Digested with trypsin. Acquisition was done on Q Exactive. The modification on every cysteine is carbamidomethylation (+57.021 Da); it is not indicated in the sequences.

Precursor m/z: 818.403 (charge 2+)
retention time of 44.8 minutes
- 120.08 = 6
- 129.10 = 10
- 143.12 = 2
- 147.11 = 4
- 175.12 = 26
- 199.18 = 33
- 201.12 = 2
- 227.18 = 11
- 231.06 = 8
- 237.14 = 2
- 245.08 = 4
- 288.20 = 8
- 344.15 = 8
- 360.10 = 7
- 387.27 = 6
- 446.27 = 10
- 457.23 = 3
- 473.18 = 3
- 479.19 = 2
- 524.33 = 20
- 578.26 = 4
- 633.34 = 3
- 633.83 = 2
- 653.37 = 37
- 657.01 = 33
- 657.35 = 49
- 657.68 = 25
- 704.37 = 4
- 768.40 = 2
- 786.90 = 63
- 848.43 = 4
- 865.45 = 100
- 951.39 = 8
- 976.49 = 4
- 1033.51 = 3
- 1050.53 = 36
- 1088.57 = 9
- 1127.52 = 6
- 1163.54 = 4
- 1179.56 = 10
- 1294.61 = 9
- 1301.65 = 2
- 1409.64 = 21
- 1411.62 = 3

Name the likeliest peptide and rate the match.
LLDDEGQPDEHVIR
Posterior probability: 99%

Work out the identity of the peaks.
ion	m/z
y1	175.12
a2	199.18
b2	227.18
int DD	231.06
int HV	237.14
int DE	245.08
y2	288.20
int LDD	344.15
int DDE	360.10
y3	387.27
b4	457.23
int LDDE	473.18
int PDEH	479.19
y4	524.33
int PDEHV	578.26
y5	653.37
y6	768.40
y7-NH3	848.43
y7	865.45
y8-NH3	976.49
y9-NH3	1033.51
y9	1050.53
y11	1294.61
y12	1409.64

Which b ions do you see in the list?
b2 and b4.

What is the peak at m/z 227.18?
The peak at m/z 227.18 belongs to b2, i.e. the first 2 residues (LL), charge 1+.

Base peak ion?
For m/z 865.45, the assignment is y7: the last 7 residues (PDEHVIR), charge 1+.